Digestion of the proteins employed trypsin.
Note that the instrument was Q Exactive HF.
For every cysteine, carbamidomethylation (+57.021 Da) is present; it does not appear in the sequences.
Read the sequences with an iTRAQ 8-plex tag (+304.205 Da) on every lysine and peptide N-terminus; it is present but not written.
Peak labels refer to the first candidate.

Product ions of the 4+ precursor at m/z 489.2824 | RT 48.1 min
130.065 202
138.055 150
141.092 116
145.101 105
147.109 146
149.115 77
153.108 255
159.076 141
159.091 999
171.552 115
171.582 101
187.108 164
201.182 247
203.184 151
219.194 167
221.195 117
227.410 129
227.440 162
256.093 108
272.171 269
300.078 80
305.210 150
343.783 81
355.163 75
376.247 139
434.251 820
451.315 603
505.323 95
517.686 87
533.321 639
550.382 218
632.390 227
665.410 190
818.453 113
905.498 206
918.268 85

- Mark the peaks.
  451.315 = y(1) +K | 550.382 = y(2) +V | 665.410 = y(3) +D | 434.251 = b(1) +E | 533.321 = b(2) +V | 632.390 = b(3) +V | 818.453 = b(5) +AD | 505.323 = a(2) | 187.108 = int SV | 159.091 = imm W | 305.210 = intact tag

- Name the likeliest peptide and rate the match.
  EVVADSVWVDVK (confidence 99%)

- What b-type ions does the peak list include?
  b1, b2, b3 and b5.

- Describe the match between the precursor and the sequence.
  Calculation gives m/z 489.2831, hence an error of -1.4 ppm.